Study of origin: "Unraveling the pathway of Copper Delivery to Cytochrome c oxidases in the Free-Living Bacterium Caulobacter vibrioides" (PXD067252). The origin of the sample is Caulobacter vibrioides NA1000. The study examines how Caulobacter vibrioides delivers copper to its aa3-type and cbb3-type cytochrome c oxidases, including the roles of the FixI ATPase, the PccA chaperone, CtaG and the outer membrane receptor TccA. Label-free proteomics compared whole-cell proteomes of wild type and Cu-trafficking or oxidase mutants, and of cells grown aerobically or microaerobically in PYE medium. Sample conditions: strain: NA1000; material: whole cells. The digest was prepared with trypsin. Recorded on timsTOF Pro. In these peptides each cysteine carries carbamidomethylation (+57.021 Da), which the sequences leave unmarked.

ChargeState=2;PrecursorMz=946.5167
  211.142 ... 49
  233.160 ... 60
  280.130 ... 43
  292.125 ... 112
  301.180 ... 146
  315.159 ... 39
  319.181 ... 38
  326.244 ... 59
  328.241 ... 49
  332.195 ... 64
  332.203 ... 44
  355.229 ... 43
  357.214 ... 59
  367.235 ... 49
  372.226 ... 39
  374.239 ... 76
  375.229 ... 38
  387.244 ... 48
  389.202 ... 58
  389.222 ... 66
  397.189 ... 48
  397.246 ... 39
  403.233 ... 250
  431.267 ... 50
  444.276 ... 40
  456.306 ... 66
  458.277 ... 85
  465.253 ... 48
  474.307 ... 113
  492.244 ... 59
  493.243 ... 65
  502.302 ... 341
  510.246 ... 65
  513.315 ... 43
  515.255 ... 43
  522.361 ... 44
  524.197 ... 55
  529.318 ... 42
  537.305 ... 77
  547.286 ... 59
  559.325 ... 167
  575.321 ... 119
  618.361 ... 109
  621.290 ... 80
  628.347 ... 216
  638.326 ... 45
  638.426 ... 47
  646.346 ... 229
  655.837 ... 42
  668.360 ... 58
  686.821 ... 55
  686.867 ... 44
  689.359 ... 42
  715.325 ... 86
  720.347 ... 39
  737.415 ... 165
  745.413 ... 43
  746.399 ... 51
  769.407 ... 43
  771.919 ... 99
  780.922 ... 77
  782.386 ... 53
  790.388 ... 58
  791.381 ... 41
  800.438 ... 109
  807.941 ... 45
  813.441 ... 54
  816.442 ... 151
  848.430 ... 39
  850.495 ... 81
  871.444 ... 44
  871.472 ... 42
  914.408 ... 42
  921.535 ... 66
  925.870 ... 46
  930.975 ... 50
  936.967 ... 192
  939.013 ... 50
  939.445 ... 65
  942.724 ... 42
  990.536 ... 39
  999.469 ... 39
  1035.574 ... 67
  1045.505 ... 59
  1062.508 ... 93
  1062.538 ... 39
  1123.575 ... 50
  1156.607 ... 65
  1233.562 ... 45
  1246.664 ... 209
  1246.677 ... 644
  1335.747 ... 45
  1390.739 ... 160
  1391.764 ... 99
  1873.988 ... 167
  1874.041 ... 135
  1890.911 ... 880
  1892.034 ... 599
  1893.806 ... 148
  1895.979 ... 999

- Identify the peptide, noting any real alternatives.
  #1 FLAAVGSPGGNAILSYNLK - 99%

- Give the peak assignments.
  {"a2": 233.160, "b3": 332.195, "y3-NH3": 357.214, "y3": 374.239, "b4": 403.233, "a5": 474.307, "b5": 502.302, "y4": 537.305, "b6": 559.325, "y11++": 575.321, "a7": 618.361, "b7-H2O": 628.347, "b7": 646.346, "y14-H2O++": 686.867, "y6": 737.415, "y15++": 745.413, "y16-H2O++": 771.919, "y16++": 780.922, "b9": 800.438, "y17-NH3++": 807.941, "y17++": 816.442, "y7": 850.495, "y8": 921.535, "y9": 1035.574, "y12": 1246.677, "y14": 1390.739, "parent": 1892.034}